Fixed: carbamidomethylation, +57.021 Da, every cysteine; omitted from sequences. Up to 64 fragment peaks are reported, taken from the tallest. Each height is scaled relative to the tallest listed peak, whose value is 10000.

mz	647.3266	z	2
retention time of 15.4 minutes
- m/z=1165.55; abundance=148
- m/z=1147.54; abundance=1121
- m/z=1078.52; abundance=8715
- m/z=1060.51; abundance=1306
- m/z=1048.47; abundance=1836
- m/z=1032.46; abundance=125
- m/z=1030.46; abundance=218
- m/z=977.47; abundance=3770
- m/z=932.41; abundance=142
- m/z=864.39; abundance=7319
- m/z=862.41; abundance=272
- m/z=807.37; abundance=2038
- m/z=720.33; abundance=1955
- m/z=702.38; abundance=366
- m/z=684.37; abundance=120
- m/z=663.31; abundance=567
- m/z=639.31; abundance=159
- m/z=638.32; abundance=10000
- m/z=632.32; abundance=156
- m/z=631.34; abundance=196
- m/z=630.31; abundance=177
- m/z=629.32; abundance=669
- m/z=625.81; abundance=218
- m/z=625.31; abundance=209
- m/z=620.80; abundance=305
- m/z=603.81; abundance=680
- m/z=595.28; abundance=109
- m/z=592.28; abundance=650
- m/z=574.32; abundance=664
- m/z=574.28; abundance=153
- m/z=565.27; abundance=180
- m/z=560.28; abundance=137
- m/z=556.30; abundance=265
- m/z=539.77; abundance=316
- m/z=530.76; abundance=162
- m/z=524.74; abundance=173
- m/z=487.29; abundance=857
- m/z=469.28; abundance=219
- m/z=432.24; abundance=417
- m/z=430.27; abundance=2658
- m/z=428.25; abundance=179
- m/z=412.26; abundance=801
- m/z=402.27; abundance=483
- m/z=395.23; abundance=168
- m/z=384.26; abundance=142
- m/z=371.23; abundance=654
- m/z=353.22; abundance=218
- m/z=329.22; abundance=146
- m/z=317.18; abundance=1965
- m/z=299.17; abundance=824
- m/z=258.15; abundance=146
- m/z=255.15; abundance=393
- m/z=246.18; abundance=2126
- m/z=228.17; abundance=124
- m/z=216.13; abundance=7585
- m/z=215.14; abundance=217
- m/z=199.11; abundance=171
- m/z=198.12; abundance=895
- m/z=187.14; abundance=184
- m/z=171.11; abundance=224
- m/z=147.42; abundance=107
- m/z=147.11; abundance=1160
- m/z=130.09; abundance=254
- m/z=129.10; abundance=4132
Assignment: SKTLGSGACGEVK (prob. 0.99)
Formula: C52H92N16O20S
Precursor error: -0.6 ppm
Share of listed intensity explained: 94%
Backbone bonds with an ion: 11 of 12
Precursor neutral mass: 1292.639 Da
Ion assignments: 129.10 = y1-H2O+; 130.09 = y1-NH3+; 147.11 = y1+; 171.11 = internal LG; 187.14 = internal TL-CO; 198.12 = b2-H2O+; 199.11 = b2-NH3+; 215.14 = internal TL; 216.13 = b2+; 228.17 = y2-H2O+; 246.18 = y2+; 258.15 = internal LGS; 299.17 = b3-H2O+; 317.18 = b3+; 402.27 = a4+; 412.26 = b4-H2O+; 430.27 = b4+; 432.24 = y4+; 469.28 = b5-H2O+; 487.29 = b5+; 524.74 = b11++; 530.76 = y11-H2O++; 539.77 = y11++; 556.30 = b6-H2O+; 565.27 = b12-H2O++; 574.28 = b12++; 574.32 = b6+; 592.28 = y5+; 603.81 = y12++; 631.34 = b7+; 638.32 = prec-H2O++; 663.31 = y6+; 684.37 = b8-H2O+; 702.38 = b8+; 720.33 = y7+; 807.37 = y8+; 862.41 = b9+; 864.39 = y9+; 977.47 = y10+; 1030.46 = b11-H2O+; 1048.47 = b11+; 1060.51 = y11-H2O+; 1078.52 = y11+; 1147.54 = b12+

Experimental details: Recorded for this sample: run type: standard. Spectra were acquired by HCD fragmentation. The sample consists of synthetic peptides.